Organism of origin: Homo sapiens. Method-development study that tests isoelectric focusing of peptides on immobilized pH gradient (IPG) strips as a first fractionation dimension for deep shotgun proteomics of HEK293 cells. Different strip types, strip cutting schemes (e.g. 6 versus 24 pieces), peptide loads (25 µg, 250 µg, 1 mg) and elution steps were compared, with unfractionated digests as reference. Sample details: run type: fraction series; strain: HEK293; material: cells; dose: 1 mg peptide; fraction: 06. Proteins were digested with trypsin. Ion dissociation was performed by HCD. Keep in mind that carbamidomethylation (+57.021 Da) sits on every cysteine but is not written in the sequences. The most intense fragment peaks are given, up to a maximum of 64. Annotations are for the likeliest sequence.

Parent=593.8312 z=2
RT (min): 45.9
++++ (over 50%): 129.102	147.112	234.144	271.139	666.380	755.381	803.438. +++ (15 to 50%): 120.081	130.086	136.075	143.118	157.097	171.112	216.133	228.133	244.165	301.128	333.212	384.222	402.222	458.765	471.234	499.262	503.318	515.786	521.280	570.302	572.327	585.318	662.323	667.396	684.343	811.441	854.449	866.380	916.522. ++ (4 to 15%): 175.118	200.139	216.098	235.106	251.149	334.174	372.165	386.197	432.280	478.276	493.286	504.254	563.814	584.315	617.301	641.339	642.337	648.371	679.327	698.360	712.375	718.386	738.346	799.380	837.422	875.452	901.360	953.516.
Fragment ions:
- y1, 147.112
- y2, 234.144
- y3, 333.212
- y4, 432.280
- y5, 503.318
- y6, 666.380
- y7, 803.438
- y7++, 402.222
- y8, 916.522
- y8++, 458.765
- y9++, 515.786
- b1, 157.097
- b2, 271.139
- b3, 384.222
- b4, 521.280
- b5, 684.343
- b6, 755.381
- b7, 854.449
- b8, 953.516
- y1-NH3, 130.086
- y2-H2O, 216.133
- y6-H2O, 648.371
- b4-NH3, 504.254
- b7-NH3, 837.422
- a1, 129.102
- a4, 493.286
- precursor-NH3++, 585.318
- int. AV-CO, 143.118
- int. AV, 171.112
- int. NL-CO, 200.139
- int. NL, 228.133
- int. YA, 235.106
- int. LH, 251.149
- int. HY, 301.128
- int. YAV, 334.174
- int. HYA, 372.165
- int. HYAV, 471.234
- Imm-Y, 136.075
Proposed sequence: (+43.01)-LNLHYAVVSK (99%)
Modified residues: carbamylation on the N-terminus
Elemental formula: C54H87N15O15
Calculated mass: 1185.6506 Da
Matched intensity: 76%
Taxon: Homo sapiens
Stretches of unproven order: none